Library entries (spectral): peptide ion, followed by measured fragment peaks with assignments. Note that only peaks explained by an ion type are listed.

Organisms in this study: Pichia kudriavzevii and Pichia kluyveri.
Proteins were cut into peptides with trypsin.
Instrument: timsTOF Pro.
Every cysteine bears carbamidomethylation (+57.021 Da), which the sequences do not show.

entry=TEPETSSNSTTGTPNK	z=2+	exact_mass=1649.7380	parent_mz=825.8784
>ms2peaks
(227.104, 2) <internal EP>
(459.260, 2) <y_4>
(516.278, 1) <y_5>
(627.259, 1) <b_6-H2O>
(701.824, 7) <y_14-H2O++>
(710.835, 100) <y_14++>
(775.354, 2) <y_15++>
(805.401, 3) <y_8>
(817.378, 2) <parent-NH3++>
(846.348, 1) <b_8>
(1006.488, 5) <y_10>
(1093.523, 2) <y_11>
(1135.471, 1) <b_11>
(1192.511, 1) <b_12>
(1194.561, 1) <y_12>
(1195.565, 2) <y_12 isotope>
(1420.680, 1) <y_14>
Confidence in the match: 0.99

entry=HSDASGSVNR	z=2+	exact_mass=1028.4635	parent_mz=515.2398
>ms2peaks
(272.134, 12) <y_2-NH3>
(340.119, 16) <b_3>
(428.187, 8) <b_9++>
(506.237, 89) <parent-H2O++>
(506.728, 66) <parent-NH3++>
(619.320, 8) <y_6>
(690.353, 49) <y_7>
(741.309, 17) <b_8>
(805.380, 57) <y_8>
(892.417, 100) <y_9>
Confidence in the match: 0.99

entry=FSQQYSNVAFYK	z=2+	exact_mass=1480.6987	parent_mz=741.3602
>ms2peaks
(310.175, 22) <y_2>
(345.154, 20) <b_3-H2O>
(363.168, 10) <b_3>
(457.246, 33) <y_3>
(463.231, 4) <a_4>
(464.211, 4) <internal YSNV>
(474.198, 5) <b_4-NH3>
(491.226, 34) <b_4>
(496.248, 5) <y_8++>
(507.221, 5) <internal SQQY>
(528.282, 59) <y_4>
(551.272, 6) <y_9-H2O++>
(560.280, 5) <y_9++>
(615.303, 36) <y_10-H2O++>
(615.800, 46) <y_10-NH3++>
(624.307, 34) <y_10++>
(626.293, 10) <a_5>
(627.351, 17) <y_5>
(654.288, 25) <b_5>
(658.822, 5) <y_11-H2O++>
(659.312, 10) <y_11-NH3++>
(667.825, 17) <y_11++>
(732.354, 13) <parent-H2O++>
(732.846, 27) <parent-NH3++>
(828.426, 100) <y_7>
(855.362, 4) <b_7>
(937.413, 5) <b_8-NH3>
(954.432, 10) <b_8>
(991.489, 100) <y_8>
(1025.469, 4) <b_9>
(1101.539, 4) <y_9-H2O>
(1102.521, 13) <y_9-NH3>
(1119.548, 67) <y_9>
(1172.546, 3) <b_10>
(1173.549, 3) <b_10 isotope>
(1230.591, 9) <y_10-NH3>
(1247.611, 9) <y_10>
(1334.651, 6) <y_11>
Confidence in the match: 0.99

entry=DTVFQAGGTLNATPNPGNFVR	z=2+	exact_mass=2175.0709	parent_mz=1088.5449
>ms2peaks
(421.255, 6) <y_3>
(463.223, 11) <b_4>
(591.277, 8) <b_5>
(662.317, 32) <b_6>
(689.377, 38) <y_6>
(776.372, 10) <b_8>
(793.405, 11) <y_16++>
(803.416, 14) <y_7>
(857.449, 7) <y_17++>
(877.403, 14) <b_9>
(900.471, 100) <y_8>
(930.974, 17) <y_18++>
(972.483, 7) <b_10-H2O>
(990.495, 17) <b_10>
(1001.519, 30) <y_9>
(1079.536, 33) <parent-H2O++>
(1175.574, 12) <b_12>
(1186.614, 7) <y_11>
(1258.606, 5) <b_13-H2O>
(1259.593, 8) <b_13-NH3>
(1276.611, 25) <b_13>
(1299.696, 7) <y_12>
Confidence in the match: 0.99

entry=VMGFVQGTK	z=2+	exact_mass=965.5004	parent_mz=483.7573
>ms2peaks
(433.240, 10) <y_4>
(514.297, 4) <y_5-H2O>
(532.312, 16) <y_5>
(662.344, 3) <b_6>
(679.383, 9) <y_6>
(718.396, 4) <y_7-H2O>
(719.374, 4) <y_7-NH3>
(736.400, 100) <y_7>
(867.440, 53) <y_8>
Confidence in the match: 0.99